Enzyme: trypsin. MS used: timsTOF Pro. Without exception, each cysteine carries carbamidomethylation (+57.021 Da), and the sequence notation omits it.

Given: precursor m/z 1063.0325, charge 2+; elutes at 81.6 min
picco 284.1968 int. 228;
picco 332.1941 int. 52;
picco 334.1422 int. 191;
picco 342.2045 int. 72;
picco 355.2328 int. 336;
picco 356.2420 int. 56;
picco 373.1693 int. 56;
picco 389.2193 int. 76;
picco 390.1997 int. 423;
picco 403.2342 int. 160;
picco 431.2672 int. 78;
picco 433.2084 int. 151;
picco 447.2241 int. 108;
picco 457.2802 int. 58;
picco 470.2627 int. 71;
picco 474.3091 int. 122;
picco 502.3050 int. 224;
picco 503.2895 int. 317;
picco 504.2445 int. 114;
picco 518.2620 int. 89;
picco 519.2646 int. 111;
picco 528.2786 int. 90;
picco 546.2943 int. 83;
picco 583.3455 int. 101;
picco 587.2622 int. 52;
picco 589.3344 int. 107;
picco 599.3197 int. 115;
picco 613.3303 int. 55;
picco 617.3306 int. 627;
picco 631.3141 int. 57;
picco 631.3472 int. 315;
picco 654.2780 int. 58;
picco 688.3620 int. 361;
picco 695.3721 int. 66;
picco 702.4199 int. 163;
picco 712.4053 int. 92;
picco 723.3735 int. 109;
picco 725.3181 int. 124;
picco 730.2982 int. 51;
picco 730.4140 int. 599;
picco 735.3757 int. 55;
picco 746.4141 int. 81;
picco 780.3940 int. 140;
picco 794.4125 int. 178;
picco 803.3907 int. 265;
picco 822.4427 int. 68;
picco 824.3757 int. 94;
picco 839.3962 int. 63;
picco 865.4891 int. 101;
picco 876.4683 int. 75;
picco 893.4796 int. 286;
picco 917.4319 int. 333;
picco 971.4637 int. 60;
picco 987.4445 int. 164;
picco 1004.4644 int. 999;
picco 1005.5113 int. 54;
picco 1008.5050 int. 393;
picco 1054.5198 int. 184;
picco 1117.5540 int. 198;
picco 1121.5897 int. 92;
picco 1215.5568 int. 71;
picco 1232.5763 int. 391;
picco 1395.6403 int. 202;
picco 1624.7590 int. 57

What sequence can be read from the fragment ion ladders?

At charge 2+, a precursor m/z of 1063.0325 gives a neutral mass of 2124.050 Da.

From the C-terminus, the y series, with water plus one proton (19.018) as its origin:
y ion 390.1997: +371.1819 = a gap that this step does not resolve
y ion 503.2895: +113.0898 = L/I
y ion 631.3472: +128.0577 = Q
y ion 688.3620: +57.0148 = G
y ion 803.3907: +115.0287 = D
y ion 917.4319: +114.0412 = N
y ion 1004.4644: +87.0325 = S
y ion 1117.5540: +113.0896 = L/I
y ion 1232.5763: +115.0223 = D
y ion 1395.6403: +163.0640 = Y
The last y ion falls 729.42 short of MH+, which corresponds to a gap that this step does not resolve

Reading the b ions from the N-terminus, with a proton (1.007) as the start:
b ion 284.1968: +283.1895 = a gap that this step does not resolve
b ion 355.2328: +71.0360 = A
b ion 502.3050: +147.0722 = F
b ion 617.3306: +115.0256 = D
b ion 730.4140: +113.0834 = L/I
b ion 893.4796: +163.0656 = Y
b ion 1008.5050: +115.0254 = D
b ion 1121.5897: +113.0847 = L/I

These steps get as far as [283.1895 Da]AFDLYDLSNDGQL[371.1819 Da], leaving the gaps open. Each L may be isoleucine.

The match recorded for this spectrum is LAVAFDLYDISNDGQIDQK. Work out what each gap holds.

283.1895 = LAV (calculated 283.190)
371.1819 = DQK (calculated 371.180)
The whole peptide comes to 2124.038 Da, against 2124.050 measured.

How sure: high
Peaks accounted for: y9 = 1004.46; b6 = 617.33; b7 = 730.41; y3 = 390.20; b9 = 1008.51; y11 = 1232.58; y6 = 688.36; b4 = 355.23; y8 = 917.43; y4 = 503.29; y5 = 631.35; b8 = 893.48; y7 = 803.39; b3 = 284.20; b5 = 502.31; y12 = 1395.64; y10 = 1117.55; AFD internal = 334.14; parent-NH3++ = 1054.52; y9-NH3 = 987.44; a7 = 702.42; VAFD internal = 433.21; a5 = 474.31; b6-H2O = 599.32; AFDL internal = 447.22; a6 = 589.33; a8 = 865.49; b10 = 1121.59; b7-H2O = 712.41; AVAF internal = 389.22; y11-NH3 = 1215.56; y3-NH3 = 373.17; y5-H2O = 613.33